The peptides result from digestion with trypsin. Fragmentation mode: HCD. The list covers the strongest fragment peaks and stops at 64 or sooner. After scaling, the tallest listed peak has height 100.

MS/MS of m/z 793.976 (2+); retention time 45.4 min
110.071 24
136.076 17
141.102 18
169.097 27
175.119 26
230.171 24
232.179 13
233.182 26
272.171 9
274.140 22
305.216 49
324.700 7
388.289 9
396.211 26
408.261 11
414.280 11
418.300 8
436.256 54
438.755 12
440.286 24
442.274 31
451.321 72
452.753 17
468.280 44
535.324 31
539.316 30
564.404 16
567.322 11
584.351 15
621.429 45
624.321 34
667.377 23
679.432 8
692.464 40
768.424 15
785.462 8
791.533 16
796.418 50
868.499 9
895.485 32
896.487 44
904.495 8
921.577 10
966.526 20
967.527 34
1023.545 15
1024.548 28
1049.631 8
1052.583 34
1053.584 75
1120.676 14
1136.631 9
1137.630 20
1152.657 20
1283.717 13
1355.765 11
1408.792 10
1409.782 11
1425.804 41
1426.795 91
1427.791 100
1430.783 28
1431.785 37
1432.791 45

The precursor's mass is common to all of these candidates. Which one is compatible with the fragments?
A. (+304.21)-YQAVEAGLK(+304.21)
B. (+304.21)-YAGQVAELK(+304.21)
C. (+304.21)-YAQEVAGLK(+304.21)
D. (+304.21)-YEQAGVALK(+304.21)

Candidate C. Series b and y, matched ions: 10 for A, 6 for B, 13 for C and 7 for D.

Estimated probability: 99%
Interpreted peaks: 451.321 -> y1 | 564.404 -> y2 | 621.429 -> y3 | 692.464 -> y4 | 791.533 -> y5 | 468.280 -> b1 | 539.316 -> b2 | 667.377 -> b3 | 796.418 -> b4 | 895.485 -> b5 | 966.526 -> b6 | 1023.545 -> b7 | 1136.631 -> b8 | 440.286 -> a1 | 768.424 -> a4 | 785.462 -> precursor-NH3++ | 136.076 -> Y immonium | 305.216 -> intact tag